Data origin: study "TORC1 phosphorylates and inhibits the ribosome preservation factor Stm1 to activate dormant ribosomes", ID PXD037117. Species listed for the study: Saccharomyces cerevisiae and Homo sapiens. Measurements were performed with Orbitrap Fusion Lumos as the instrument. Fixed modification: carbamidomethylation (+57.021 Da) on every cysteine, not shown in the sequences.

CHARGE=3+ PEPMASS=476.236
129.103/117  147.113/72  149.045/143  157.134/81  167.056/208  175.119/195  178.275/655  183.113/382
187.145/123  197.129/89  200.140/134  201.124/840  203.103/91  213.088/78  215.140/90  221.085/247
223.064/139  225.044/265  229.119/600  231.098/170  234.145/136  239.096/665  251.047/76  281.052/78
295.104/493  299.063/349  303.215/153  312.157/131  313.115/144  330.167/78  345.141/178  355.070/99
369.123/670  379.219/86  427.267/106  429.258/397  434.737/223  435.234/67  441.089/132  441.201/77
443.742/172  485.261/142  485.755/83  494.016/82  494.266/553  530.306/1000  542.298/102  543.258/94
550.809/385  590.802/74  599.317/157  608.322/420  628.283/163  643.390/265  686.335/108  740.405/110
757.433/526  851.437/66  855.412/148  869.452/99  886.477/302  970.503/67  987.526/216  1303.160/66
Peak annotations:
m/z 175.119: y1 +R
m/z 303.215: y2 +K
m/z 628.283: y5 +TGS(+79.97)
m/z 855.412: y7 +NL
m/z 543.258: y9(2+) +TE
m/z 229.119: b2 +LD
m/z 686.335: b6
m/z 429.258: y4-H3PO4
m/z 530.306: y5-H3PO4
m/z 643.390: y6-H3PO4
m/z 757.433: y7-H3PO4
m/z 379.219: y7-H3PO4(2+)
m/z 886.477: y8-H3PO4
m/z 443.742: y8-H3PO4(2+)
m/z 987.526: y9-H3PO4
m/z 494.266: y9-H3PO4(2+)
m/z 550.809: y10-H3PO4(2+)
m/z 608.322: y11-H3PO4(2+)
m/z 201.124: a2
m/z 187.145: internal-LT-CO
m/z 197.129: internal-LT-H2O
m/z 203.103: internal-TE-CO
m/z 213.088: internal-TE-H2O
m/z 215.140: internal-LT
m/z 231.098: internal-TE
m/z 312.157: internal-DLT-H2O
m/z 330.167: internal-DLT
m/z 345.141: internal-TEN
Suggested sequence: LDLTENLTGS(+79.97)KR - 98%
Mods: phosphorylation on S10
Formula: C56H100N17O24P
Matched intensity: 53%
Precursor neutral mass: 1425.686 Da
Order not shown by the fragments: L1-D2, T4-E5, T8-S10